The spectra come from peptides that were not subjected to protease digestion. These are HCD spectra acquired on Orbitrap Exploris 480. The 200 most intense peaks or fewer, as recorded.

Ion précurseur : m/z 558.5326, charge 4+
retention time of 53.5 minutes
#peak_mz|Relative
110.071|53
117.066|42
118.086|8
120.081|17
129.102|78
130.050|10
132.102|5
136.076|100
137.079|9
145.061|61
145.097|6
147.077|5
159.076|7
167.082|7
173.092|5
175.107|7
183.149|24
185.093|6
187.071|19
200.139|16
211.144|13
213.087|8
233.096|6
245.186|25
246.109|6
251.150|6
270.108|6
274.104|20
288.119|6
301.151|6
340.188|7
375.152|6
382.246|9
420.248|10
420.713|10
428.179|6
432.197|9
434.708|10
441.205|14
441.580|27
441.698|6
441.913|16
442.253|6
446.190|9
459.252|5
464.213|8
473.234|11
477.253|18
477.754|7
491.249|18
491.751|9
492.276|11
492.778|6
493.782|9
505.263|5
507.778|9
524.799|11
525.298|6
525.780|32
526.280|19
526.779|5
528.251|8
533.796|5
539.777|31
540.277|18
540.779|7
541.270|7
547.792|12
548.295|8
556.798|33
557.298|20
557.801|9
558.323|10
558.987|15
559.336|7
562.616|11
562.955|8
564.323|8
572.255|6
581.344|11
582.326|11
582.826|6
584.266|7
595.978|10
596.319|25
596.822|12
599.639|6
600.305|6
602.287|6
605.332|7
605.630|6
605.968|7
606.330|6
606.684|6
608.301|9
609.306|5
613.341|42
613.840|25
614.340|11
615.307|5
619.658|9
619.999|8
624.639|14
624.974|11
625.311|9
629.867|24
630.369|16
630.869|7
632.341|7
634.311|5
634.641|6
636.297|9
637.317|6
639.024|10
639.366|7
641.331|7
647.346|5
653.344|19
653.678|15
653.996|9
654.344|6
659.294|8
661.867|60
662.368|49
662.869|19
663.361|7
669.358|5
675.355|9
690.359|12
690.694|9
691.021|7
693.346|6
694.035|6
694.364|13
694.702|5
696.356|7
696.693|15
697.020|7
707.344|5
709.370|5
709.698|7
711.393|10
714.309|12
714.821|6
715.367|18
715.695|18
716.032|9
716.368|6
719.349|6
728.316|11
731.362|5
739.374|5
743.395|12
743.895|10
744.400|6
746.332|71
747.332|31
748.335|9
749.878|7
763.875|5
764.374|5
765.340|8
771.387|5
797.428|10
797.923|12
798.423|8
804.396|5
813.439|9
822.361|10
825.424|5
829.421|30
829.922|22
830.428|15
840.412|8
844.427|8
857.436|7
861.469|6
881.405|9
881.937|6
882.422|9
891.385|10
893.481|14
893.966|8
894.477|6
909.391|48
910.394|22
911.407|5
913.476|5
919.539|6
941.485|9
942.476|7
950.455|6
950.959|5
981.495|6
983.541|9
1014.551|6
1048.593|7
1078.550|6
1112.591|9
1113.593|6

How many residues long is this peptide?
Number of residues: 20.

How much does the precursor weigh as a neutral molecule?
Result 2230.101 Da; calc: (m/z − 1.00728) × 4.

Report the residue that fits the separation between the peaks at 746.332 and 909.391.
The spacing comes out at 163.059. That corresponds to tyrosine (Y), residue mass 163.063.

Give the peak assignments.
136.076 [imm Y], 746.332 [b8], 145.061 [b2], 661.867 [y11++], 110.071 [imm H], 662.368 [y11++ iso1], 909.391 [b9], 613.341 [y10++], 117.066 [a2], 556.798 [y9++], 747.332 [b8 iso1], 829.421 [y14++], 441.580 [y11+++], 613.840 [y10++ iso1], 245.186 [y2], 183.149 [PL-CO internal], 629.867 [y11-CH4SO++], 829.922 [y14++ iso1], 910.394 [b9 iso1], 274.104 [b3], 557.298 [y9++ iso1], 653.344 [y17+++], 187.071 [GE internal], 662.869 [y11++ iso2], 715.695 [y19+++ iso1], 715.367 [y19+++], 441.913 [y11+++ iso1], 630.369 [y11-CH4SO++ iso1], 200.139 [AK internal], 653.678 [y17+++ iso1], 696.693 [y18+++ iso1], 830.428 [y14++ iso2], 893.481 [y15++], 211.144 [PL internal], 743.395 [y12++], 797.923 [y14-CH4SO++ iso1], 547.792 [y9-H2O++], 614.340 [y10++ iso2], 524.799 [y9-CH4SO++], 581.344 [y10-CH4SO++], 492.276 [y8++], 728.316 [b8-H2O], 797.428 [y14-CH4SO++], 891.385 [b9-H2O], 743.895 [y12++ iso1], 595.978 [y15+++], 382.246 [y3], 716.032 [y19+++ iso2], 137.079 [imm Y iso1], 983.541 [y8], 1112.591 [y9], 748.335 [b8 iso2], 813.439 [y6], 557.801 [y9++ iso2], 446.190 [b5], 619.658 [y16+++], 881.405 [a9], 548.295 [y9-H2O++ iso1], 798.423 [y14-CH4SO++ iso2], 464.213 [KGDY internal], 1048.593 [y9-CH4SO], 630.869 [y11-CH4SO++ iso2], 340.188 [PLE internal], 159.076 [GE-CO internal], 696.356 [y18+++], 251.150 [HL internal], 288.119 [GET internal], 861.469 [y15-CH4SO++], 270.108 [GET-H2O internal], 744.400 [y12++ iso2], 525.298 [y9-CH4SO++ iso1], 1113.593 [y9 iso1], 428.179 [b5-H2O], 145.097 [TA-CO internal], 375.152 [b4], 301.151 [KGD internal], 492.778 [y8++ iso1], 716.368 [y19+++ iso3], 246.109 [a3], 132.102 [y1], 173.092 [TA internal]

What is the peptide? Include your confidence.
* SGETAKGDYPLEAVRM(+15.99)QHLI 0.99

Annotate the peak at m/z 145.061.
m/z 145.061 is due to b2, that is, the first 2 residues (SG), charge 1+.

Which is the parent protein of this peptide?
Pyruvate kinase PKM (PKM, P14618, Homo sapiens), residues 362 to 381.

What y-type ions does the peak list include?
y1, y2, y3, y6, y8, y9, y10, y11, y12, y14, y15, y16, y17, y18 and y19.